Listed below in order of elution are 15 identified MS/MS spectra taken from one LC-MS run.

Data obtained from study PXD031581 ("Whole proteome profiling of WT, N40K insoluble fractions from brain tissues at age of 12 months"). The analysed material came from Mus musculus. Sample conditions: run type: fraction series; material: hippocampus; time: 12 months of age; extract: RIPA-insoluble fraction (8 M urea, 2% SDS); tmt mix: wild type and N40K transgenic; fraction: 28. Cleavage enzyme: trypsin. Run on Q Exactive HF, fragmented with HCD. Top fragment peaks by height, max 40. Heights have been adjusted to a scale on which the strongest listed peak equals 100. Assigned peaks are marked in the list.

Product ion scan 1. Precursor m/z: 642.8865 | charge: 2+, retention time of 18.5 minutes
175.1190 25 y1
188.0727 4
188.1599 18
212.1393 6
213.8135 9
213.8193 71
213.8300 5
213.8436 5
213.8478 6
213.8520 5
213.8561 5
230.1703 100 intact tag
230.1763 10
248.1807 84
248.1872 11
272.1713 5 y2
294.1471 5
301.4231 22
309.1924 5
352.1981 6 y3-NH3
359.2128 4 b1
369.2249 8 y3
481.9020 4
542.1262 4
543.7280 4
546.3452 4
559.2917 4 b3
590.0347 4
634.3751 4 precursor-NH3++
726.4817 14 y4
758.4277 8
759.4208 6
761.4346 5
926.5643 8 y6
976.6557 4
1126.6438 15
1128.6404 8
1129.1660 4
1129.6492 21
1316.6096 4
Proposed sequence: (tmt)-EAEK(tmt)PPR (very likely, 90%)
Modified residues: a TMT 6/10/11-plex tag on the N-terminus and a TMT 6/10/11-plex tag on K4
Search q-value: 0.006
Neutral mass: 1283.758 Da
Order taken from the database: A2-E3

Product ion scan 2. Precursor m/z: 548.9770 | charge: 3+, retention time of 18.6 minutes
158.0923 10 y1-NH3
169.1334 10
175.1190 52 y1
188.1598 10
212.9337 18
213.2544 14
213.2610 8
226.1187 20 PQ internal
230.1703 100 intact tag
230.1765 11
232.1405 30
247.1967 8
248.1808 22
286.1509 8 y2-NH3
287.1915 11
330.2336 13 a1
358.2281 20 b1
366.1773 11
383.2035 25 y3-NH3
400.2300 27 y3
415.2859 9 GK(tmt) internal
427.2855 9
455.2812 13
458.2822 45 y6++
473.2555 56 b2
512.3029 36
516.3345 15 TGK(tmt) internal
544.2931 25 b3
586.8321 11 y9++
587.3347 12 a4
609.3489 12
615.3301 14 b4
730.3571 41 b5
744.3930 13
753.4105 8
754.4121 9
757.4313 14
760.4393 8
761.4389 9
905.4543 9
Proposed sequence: (tmt)-QDAADTGK(tmt)PQR (near certain, 99%)
Modified residues: a TMT 6/10/11-plex tag on the N-terminus and a TMT 6/10/11-plex tag on K8
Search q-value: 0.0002
Neutral mass: 1643.909 Da
Order taken from the database: T6-K8, P9-Q10

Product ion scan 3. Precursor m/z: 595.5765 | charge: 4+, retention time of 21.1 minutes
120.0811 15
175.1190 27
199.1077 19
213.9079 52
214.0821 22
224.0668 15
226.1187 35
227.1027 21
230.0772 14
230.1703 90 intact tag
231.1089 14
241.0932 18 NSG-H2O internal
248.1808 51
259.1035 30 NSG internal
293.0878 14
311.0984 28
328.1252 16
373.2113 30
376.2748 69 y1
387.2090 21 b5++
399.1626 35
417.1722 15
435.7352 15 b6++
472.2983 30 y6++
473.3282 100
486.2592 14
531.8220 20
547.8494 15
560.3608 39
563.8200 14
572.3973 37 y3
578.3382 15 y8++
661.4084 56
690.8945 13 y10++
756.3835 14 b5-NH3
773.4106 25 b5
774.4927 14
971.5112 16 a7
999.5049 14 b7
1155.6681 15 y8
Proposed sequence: (tmt)-RNSGEPEPQPDSQRPVK(tmt) (very likely, 90%)
Modified residues: a TMT 6/10/11-plex tag on the N-terminus and a TMT 6/10/11-plex tag on K17
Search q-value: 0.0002
Neutral mass: 2378.277 Da
Order taken from the database: R1-E5, P8-Q9, P10-D11, S12-R14, P15-V16

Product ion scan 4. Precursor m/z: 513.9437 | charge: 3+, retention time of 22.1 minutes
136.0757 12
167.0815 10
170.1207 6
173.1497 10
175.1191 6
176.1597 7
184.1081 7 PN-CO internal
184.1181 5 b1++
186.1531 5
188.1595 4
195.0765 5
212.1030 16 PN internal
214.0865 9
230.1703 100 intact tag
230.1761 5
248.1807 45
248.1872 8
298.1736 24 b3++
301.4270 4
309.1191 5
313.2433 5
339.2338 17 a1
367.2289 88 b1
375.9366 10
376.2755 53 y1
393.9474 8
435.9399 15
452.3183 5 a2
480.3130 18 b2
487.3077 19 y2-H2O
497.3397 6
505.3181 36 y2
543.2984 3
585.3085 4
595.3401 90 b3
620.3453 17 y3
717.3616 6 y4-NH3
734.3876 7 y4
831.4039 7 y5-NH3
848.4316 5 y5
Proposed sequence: (tmt)-HLDPNNDEK(tmt) (near certain, 99%)
Modified residues: a TMT 6/10/11-plex tag on the N-terminus and a TMT 6/10/11-plex tag on K9
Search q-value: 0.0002
Neutral mass: 1538.809 Da
Order taken from the database: none

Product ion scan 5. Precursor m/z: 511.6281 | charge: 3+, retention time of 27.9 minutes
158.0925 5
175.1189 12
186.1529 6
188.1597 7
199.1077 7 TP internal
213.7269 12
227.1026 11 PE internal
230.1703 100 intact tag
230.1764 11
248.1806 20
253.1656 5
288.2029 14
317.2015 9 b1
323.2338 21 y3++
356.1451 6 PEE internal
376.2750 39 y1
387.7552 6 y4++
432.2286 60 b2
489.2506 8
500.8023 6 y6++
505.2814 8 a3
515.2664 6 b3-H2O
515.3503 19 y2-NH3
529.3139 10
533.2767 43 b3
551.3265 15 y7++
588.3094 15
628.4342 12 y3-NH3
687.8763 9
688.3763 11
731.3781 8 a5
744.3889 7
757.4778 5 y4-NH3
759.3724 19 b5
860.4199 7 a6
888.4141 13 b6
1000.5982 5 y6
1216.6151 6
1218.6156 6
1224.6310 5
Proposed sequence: (tmt)-SDTPEELRK(tmt) (near certain, 99%)
Modified residues: a TMT 6/10/11-plex tag on the N-terminus and a TMT 6/10/11-plex tag on K9
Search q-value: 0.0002
Neutral mass: 1531.862 Da
Order taken from the database: P4-E5, L7-R8

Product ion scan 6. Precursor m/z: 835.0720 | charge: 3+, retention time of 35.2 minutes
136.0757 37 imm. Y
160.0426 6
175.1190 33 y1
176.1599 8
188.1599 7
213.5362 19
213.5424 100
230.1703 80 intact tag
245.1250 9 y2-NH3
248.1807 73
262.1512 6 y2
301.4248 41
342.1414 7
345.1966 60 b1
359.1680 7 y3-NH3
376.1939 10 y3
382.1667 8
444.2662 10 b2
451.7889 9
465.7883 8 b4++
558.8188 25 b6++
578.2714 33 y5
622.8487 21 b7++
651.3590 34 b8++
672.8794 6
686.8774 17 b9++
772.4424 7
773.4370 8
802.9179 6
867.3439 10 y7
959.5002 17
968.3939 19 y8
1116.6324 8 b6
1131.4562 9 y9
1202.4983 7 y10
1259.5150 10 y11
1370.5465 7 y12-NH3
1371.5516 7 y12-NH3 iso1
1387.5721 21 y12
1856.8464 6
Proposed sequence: (tmt)-DVK(tmt)EADQGAYTC(cam)EAMNSR (near certain, 99%)
Modified residues: a TMT 6/10/11-plex tag on the N-terminus, a TMT 6/10/11-plex tag on K3 and carbamidomethylation on C12
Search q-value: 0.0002
Neutral mass: 2502.194 Da
Order taken from the database: K3-E4, A5-D6, C12-E13, A14-M15

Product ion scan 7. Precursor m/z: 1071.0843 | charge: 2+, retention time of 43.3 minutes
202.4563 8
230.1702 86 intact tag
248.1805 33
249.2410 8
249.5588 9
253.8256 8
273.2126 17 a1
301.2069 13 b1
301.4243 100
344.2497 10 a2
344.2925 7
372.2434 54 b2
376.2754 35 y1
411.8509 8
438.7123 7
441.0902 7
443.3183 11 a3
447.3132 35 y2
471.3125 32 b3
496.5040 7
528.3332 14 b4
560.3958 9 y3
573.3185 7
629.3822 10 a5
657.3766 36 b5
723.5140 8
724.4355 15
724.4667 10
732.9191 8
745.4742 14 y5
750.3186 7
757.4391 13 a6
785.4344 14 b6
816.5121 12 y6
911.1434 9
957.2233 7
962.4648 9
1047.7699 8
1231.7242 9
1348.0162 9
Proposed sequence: (tmt)-AAVGEQGPQEEAGQLAK(tmt) (near certain, 99%)
Modified residues: a TMT 6/10/11-plex tag on the N-terminus and a TMT 6/10/11-plex tag on K17
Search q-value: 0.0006
Neutral mass: 2140.154 Da
Order taken from the database: G7-E11, G13-Q14

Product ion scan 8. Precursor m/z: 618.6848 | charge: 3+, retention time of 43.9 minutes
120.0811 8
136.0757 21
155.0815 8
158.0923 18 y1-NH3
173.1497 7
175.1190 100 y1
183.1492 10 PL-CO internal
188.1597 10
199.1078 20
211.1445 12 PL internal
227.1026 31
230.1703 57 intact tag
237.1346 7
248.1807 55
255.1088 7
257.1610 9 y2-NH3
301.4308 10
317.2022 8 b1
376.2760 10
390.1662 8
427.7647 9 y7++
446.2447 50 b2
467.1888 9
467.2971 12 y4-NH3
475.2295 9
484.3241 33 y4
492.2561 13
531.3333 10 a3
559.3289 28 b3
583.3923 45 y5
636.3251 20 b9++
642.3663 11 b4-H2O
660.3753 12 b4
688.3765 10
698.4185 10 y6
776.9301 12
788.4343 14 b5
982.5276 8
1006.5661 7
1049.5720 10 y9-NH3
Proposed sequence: (tmt)-SEITQPDRDVPLVR (near certain, 99%)
Modified residues: a TMT 6/10/11-plex tag on the N-terminus
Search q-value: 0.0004
Neutral mass: 1853.033 Da
Order taken from the database: P6-D7, P11-V13

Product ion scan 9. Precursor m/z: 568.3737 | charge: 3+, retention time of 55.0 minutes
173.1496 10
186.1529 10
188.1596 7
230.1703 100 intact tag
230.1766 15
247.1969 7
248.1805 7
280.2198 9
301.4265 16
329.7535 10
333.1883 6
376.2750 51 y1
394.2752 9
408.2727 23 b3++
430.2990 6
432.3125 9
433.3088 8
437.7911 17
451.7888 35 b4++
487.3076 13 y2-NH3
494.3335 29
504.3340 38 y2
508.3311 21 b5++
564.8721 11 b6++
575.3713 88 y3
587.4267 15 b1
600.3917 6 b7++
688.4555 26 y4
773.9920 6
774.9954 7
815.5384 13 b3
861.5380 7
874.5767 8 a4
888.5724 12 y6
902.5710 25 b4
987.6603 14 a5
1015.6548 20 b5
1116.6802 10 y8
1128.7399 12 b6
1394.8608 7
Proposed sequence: (tmt)-K(tmt)VESLIAQK(tmt) (near certain, 99%)
Modified residues: a TMT 6/10/11-plex tag on the N-terminus, a TMT 6/10/11-plex tag on K1 and a TMT 6/10/11-plex tag on K9
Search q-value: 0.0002
Neutral mass: 1702.099 Da
Order taken from the database: V2-E3

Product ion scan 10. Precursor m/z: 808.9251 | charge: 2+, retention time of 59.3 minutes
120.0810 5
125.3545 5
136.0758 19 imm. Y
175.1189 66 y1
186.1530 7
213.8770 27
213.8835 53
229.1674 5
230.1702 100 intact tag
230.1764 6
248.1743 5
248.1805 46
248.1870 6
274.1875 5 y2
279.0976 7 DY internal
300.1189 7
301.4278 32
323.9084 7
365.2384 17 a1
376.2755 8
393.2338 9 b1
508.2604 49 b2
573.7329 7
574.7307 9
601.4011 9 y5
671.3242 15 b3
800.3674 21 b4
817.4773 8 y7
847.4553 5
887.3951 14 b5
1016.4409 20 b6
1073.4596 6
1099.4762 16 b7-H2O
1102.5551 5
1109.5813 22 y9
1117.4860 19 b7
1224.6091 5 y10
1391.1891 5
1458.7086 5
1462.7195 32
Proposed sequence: (tmt)-YDYESETLIVR (near certain, 99%)
Modified residues: a TMT 6/10/11-plex tag on the N-terminus
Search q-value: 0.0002
Neutral mass: 1615.836 Da
Order taken from the database: none

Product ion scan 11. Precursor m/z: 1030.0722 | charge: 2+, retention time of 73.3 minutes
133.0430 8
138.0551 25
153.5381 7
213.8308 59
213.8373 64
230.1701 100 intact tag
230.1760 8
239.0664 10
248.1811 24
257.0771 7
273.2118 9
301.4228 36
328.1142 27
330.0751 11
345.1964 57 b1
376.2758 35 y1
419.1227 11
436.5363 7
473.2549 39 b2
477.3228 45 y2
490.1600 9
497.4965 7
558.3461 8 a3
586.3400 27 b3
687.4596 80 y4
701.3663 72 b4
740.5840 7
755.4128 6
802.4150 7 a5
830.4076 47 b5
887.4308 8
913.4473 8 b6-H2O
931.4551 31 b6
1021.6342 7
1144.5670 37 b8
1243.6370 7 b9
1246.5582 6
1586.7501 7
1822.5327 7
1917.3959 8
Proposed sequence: (tmt)-DQLDETVNVEPLTK(tmt) (near certain, 99%)
Modified residues: a TMT 6/10/11-plex tag on the N-terminus and a TMT 6/10/11-plex tag on K14
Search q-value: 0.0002
Neutral mass: 2058.130 Da
Order taken from the database: V7-N8, P11-L12

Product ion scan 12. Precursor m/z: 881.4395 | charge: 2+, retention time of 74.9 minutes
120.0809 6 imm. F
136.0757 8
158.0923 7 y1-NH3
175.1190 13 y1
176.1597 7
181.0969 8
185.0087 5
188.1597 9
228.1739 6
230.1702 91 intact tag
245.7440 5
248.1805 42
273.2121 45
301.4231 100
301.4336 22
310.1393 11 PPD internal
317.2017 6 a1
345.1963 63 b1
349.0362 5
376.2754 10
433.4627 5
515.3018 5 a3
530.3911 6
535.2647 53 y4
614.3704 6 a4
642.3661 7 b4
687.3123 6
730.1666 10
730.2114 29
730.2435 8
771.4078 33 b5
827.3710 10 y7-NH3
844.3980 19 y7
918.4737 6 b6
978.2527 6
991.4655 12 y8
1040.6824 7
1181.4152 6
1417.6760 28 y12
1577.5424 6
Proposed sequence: (tmt)-DPTVEFPPDLC(cam)SR (near certain, 99%)
Modified residues: a TMT 6/10/11-plex tag on the N-terminus and carbamidomethylation on C11
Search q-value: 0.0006
Neutral mass: 1760.864 Da
Order taken from the database: P2-V4, P7-D9, L10-S12

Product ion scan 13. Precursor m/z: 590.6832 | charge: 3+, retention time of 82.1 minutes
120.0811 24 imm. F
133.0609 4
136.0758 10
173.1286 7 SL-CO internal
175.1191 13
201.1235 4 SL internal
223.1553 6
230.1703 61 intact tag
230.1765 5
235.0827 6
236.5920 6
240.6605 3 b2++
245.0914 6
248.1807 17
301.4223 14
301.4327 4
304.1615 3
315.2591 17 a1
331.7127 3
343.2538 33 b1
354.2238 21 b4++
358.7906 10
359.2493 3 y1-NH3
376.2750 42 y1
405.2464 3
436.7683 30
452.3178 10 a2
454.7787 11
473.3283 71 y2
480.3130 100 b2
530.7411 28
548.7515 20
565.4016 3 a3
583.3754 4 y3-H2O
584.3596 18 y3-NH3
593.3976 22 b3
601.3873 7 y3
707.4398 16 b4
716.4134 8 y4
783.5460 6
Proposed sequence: (tmt)-IHINFSLDQPK(tmt) (near certain, 99%)
Modified residues: a TMT 6/10/11-plex tag on the N-terminus and a TMT 6/10/11-plex tag on K11
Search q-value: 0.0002
Neutral mass: 1769.028 Da
Order taken from the database: F5-L7

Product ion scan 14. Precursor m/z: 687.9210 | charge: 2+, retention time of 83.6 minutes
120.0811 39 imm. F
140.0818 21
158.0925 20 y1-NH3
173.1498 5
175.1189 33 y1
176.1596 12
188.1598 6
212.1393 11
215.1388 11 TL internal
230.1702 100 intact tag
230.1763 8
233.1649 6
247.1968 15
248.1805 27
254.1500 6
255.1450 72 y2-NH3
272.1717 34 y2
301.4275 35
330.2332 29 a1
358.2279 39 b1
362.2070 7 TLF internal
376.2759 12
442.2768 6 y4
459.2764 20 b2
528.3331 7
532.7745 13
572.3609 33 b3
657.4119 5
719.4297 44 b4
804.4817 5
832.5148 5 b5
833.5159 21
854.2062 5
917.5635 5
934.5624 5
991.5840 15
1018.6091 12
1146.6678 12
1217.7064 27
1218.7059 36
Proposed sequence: (tmt)-QTLFITGLPR (near certain, 99%)
Modified residues: a TMT 6/10/11-plex tag on the N-terminus
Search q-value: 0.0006
Neutral mass: 1373.827 Da
Order taken from the database: G7-L8

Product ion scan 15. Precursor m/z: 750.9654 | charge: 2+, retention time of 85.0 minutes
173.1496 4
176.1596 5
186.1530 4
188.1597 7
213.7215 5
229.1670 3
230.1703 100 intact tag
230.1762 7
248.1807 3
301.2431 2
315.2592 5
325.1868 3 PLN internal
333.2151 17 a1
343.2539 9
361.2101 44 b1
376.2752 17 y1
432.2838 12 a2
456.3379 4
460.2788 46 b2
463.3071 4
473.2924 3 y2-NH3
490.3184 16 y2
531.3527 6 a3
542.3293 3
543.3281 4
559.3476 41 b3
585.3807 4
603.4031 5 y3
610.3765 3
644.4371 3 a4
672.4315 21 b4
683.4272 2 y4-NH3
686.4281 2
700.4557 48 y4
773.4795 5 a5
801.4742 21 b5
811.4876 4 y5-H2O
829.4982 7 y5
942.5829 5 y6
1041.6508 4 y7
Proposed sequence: (tmt)-MVVLEPLNK(tmt) (near certain, 99%)
Modified residues: a TMT 6/10/11-plex tag on the N-terminus and a TMT 6/10/11-plex tag on K9
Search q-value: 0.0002
Neutral mass: 1499.916 Da
Order taken from the database: none